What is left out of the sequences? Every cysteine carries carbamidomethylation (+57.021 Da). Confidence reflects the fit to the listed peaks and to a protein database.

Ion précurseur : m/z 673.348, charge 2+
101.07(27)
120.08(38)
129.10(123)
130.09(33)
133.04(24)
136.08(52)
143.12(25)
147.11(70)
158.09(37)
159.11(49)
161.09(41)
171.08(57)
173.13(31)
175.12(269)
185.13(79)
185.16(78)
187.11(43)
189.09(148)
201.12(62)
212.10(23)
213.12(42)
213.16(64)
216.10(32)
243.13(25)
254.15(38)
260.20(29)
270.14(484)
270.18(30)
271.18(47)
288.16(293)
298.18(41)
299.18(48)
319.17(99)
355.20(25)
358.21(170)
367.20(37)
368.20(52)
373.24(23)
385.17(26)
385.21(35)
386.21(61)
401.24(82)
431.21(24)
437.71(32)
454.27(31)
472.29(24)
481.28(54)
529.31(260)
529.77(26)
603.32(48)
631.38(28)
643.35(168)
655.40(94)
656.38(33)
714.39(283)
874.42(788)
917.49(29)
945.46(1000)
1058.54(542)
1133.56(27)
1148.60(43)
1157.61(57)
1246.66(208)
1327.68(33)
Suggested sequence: TSVLACANPIGSR
Conf.: 99%
Modifications: only the fixed ones
Chemical formula: C55H96N18O19S
Calculated mass: 1344.6820 Da
Share of listed intensity explained: 74%
Bond coverage: 9 of 12
Measured neutral mass: 1344.681 Da
Order taken from the database: T1-S2, P9-I10, G11-S12
Ion assignments: 133.04 -> Imm-C(cam); 158.09 -> y1-17; 159.11 -> int SV-28; 161.09 -> a2; 171.08 -> b2-18; 175.12 -> y1; 185.13 -> int LA; 185.16 -> int VL-28; 187.11 -> int SV; 189.09 -> b2; 212.10 -> int NP; 213.16 -> int VL; 270.14 -> b3-18; 288.16 -> b3; 319.17 -> y3; 355.20 -> int PIGS; 373.24 -> a4; 401.24 -> b4; 437.71 -> y8(2+); 454.27 -> b5-18; 529.31 -> y5; 529.77 -> y10(2+); 643.35 -> y6; 714.39 -> y7; 874.42 -> y8; 945.46 -> y9; 1058.54 -> y10; 1157.61 -> y11

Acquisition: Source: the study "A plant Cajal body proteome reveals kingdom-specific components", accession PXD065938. This one is from Nicotiana benthamiana. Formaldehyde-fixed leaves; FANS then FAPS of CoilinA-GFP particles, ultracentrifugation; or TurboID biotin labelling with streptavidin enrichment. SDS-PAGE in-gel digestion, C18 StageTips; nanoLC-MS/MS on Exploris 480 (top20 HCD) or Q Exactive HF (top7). Sample details: material: leaf nuclear fractions and isolated Cajal bodies; extract: fluorescence-activated sorted nuclei and particles, crosslink reversed; method: label-free, Orbitrap Exploris 480, top20 HCD; pooled peak list. The digest was prepared with trypsin. These are deconvoluted peaks, so an ion of higher charge, the precursor included, can appear at its 1+ m/z.